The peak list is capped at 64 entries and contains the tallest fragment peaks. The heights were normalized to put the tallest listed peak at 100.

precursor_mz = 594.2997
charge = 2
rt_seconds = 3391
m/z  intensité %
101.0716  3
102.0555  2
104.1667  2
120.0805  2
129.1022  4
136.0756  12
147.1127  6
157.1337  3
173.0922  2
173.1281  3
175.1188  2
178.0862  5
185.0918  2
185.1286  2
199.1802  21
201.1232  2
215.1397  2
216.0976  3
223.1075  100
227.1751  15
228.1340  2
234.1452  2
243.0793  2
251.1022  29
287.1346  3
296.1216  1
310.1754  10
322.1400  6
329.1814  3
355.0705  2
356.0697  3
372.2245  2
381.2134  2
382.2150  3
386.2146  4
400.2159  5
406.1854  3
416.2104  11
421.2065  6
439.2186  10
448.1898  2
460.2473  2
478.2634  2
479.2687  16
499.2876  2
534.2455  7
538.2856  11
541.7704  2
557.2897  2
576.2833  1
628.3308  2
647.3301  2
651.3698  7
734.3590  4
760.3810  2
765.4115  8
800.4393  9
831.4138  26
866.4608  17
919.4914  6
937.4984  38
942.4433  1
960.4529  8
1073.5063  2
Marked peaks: 147.11 [y1 +K] | 310.18 [y2 +Y] | 439.22 [y3 +E] | 538.29 [y4 +V] | 651.37 [y5 +I] | 765.41 [y6 +N] | 866.46 [y7 +T] | 937.50 [y8 +A] | 251.10 [b2 +SY] | 322.14 [b3 +A] | 129.10 [y1-H2O] | 421.21 [y3-H2O] | 919.49 [y8-H2O] | 460.25 [y8-H2O^2] | 223.11 [a2] | 173.09 [internal AT] | 216.10 [internal TN] | 228.13 [internal NI] | 287.13 [internal ATN] | 329.18 [internal TNI] | 400.22 [internal ATNI] | 102.06 [imm E] | 136.08 [imm Y]
Leading candidate: SYATNIVEYK
ID confidence: confident, 99%
Competing matches: -
PTMs: none | Elemental formula: C54H82N12O18 | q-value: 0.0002 | Observed mass: 1186.585 Da
Further peaks fit a co-eluting peptide: LLEPSLQC(cam)AR (2+, m/z 593.82): 175.12 [y1] | 227.18 [b2] | 406.19 [y3] | 534.25 [y4] | 647.33 [y5] | 734.36 [y6] | 831.41 [y7] | 960.45 [y8]

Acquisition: The sample under study is from Marchantia polymorpha. Digestion protease: trypsin. Note that the data were acquired on Q Exactive Plus with HCD fragmentation.